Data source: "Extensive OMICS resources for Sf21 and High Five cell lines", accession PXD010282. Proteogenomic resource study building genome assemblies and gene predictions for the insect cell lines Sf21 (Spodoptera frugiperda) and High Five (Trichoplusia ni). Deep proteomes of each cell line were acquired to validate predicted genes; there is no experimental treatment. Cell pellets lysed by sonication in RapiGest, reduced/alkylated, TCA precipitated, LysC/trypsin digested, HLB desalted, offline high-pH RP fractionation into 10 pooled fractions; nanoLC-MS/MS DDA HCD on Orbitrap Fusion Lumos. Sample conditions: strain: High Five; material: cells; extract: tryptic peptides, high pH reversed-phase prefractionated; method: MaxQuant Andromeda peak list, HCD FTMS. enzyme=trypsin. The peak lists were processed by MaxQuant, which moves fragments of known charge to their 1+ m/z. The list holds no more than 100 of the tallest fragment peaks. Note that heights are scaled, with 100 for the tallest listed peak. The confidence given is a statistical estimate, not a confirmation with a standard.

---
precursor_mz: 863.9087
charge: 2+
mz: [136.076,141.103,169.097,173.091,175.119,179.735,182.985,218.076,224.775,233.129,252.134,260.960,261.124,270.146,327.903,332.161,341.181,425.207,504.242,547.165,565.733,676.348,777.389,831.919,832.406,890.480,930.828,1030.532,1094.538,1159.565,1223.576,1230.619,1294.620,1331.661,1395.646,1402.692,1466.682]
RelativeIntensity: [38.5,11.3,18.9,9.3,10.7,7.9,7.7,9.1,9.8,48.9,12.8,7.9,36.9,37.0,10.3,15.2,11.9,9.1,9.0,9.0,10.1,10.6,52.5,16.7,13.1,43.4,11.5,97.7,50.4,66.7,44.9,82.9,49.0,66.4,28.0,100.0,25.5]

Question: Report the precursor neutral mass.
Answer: That works out to 1725.803 Da: (m/z − 1.00728) × 2.

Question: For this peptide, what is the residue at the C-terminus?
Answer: R = arginine.

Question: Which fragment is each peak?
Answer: 175.119 [y1], 676.348 [y5], 777.389 [y6], 890.480 [y7], 1094.538 [y9], 1223.576 [y10], 1294.620 [y11], 1395.646 [y12], 1466.682 [y13], 261.124 [b2], 332.161 [b3], 504.242 [b5], 1030.532 [y9-CH4SO], 1230.619 [y11-CH4SO], 1331.661 [y12-CH4SO], 1402.692 [y13-CH4SO], 233.129 [a2], 141.103 [int(PA-CO)], 169.097 [int(PA)], 173.091 [int(AT)], 252.134 [int(PAT-H2O)], 270.146 [int(PAT)], 341.181 [int(PATA)], 136.076 [immonium Y]

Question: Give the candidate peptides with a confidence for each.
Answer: YPATAEGM[Oxidation]ITSWVER - 99%

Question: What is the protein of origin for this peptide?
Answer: Dipeptidyl peptidase 3 (LOC113495042, A0A7E5VMK3, Trichoplusia ni), residues 727 to 741.

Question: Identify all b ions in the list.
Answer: b2, b3 and b5.